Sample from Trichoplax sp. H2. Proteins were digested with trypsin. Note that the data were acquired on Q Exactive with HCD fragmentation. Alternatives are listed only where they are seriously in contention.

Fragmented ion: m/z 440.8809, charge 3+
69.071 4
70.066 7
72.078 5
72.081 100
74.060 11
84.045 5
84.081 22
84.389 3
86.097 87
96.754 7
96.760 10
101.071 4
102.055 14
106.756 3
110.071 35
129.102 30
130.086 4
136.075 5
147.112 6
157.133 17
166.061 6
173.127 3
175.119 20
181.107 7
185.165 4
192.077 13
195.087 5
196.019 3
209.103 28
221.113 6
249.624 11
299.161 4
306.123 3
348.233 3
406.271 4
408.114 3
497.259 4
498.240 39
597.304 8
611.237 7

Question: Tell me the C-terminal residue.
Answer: R, that is, arginine.

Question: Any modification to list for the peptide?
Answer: No modifications to list.

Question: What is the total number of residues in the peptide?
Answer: A total of 12 residues.

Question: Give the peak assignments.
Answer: 175.12 is y1 +R | 221.11 is y3^2 +HE | 498.24 is y4 +G | 249.62 is y4^2 | 597.30 is y5 +V | 299.16 is y5^2 | 209.10 is b2 +AH | 611.24 is b6 | 306.12 is b6^2 | 181.11 is a2 | 195.09 is internal GH | 72.08 is immonium V | 74.06 is immonium T | 84.05 is immonium E-H2O | 86.10 is immonium L/I | 102.06 is immonium E | 110.07 is immonium H

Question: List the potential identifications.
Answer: AHDTGEIVGHER, 99%

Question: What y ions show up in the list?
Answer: y1, y3, y4 and y5.

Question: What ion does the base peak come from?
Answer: The peak at m/z 72.081 is immonium V: the immonium ion of valine.

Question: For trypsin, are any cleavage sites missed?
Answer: No, none.